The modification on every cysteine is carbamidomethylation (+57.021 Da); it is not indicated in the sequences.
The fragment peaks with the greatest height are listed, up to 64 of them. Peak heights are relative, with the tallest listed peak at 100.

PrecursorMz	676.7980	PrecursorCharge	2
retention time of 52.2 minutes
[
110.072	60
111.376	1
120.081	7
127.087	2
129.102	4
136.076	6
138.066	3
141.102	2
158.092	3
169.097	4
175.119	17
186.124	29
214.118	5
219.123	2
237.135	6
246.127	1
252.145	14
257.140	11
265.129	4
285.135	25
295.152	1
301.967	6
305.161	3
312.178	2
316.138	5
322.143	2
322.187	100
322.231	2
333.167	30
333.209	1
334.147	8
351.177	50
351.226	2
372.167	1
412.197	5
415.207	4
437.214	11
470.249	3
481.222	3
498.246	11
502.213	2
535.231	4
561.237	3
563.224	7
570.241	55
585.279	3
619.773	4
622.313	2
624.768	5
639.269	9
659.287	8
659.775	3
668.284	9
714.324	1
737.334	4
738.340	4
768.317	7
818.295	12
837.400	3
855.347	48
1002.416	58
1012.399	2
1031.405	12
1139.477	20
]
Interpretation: NVHFSESDDFR (confident)
Elemental formula: C58H81N17O21; Theoretical neutral mass: 1351.5793 Da; Explained intensity: 83%; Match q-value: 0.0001
Peaks accounted for: imm(H) (110.072); imm(F) (120.081); y1-NH3 (158.092); y1 (175.119); a2 (186.124); b2 (214.118); int VH (237.135); int HF-CO (257.140); int HF (285.135); y2-NH3 (305.161); y2 (322.187); b3-H2O (333.167); b3-NH3 (334.147); b3 (351.177); int HFS (372.167); y3 (437.214); a4 (470.249); b4-NH3 (481.222); b4 (498.246); y9-H2O++ (561.237); y9++ (570.241); b5 (585.279); y10++ (619.773); y5 (639.269); prec-NH3++ (668.284); b6 (714.324); y6 (768.317); y7 (855.347); y8 (1002.416); b9 (1031.405); y9 (1139.477)

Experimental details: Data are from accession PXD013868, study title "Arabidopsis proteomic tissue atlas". The sample was taken from Arabidopsis thaliana. Sample details: strain: Columbia-0; genotype: wild type. Protease: trypsin. Spectra from Q Exactive HF, fragmentation method HCD.